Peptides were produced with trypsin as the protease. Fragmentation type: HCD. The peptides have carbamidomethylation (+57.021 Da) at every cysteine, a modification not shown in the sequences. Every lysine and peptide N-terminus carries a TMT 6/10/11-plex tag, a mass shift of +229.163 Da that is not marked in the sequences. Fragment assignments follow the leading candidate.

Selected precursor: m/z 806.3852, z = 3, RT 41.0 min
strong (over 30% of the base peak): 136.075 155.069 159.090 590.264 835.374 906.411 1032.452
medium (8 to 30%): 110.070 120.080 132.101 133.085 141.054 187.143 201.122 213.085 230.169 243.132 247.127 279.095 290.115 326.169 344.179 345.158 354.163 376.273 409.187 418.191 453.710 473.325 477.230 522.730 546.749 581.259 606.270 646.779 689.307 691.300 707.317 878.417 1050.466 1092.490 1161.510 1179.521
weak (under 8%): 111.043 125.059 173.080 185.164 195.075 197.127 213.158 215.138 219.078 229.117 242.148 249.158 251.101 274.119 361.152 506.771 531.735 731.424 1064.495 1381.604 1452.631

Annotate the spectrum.
132.101 → y1
136.075 → Imm-Y
159.090 → Imm-W
185.164 → internal VL-CO
187.143 → internal TL-CO
197.127 → internal TL-H2O
213.158 → internal VL
215.138 → internal TL
219.078 → internal SM
229.117 → y2-H2O
230.169 → whole tag
242.148 → internal AAV
243.132 → internal LE
247.127 → y2
251.101 → internal YD-CO
274.119 → internal WS
279.095 → internal YD
290.115 → internal SMA
326.169 → internal LET-H2O
344.179 → internal LET
361.152 → internal SMAA
477.230 → b2
606.270 → b3
689.307 → b4-H2O
707.317 → b4
835.374 → b5
878.417 → a6
906.411 → b6
1064.495 → a7
1092.490 → b7
1161.510 → b8-H2O
1179.521 → b8
1381.604 → b10
1452.631 → b11

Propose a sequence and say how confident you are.
SCETQAWSMAAVLETLYDL
Match probability: 0.99

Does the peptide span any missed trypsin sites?
Missed sites: 0.

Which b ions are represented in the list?
b2, b3, b4, b5, b6, b7, b8, b10 and b11.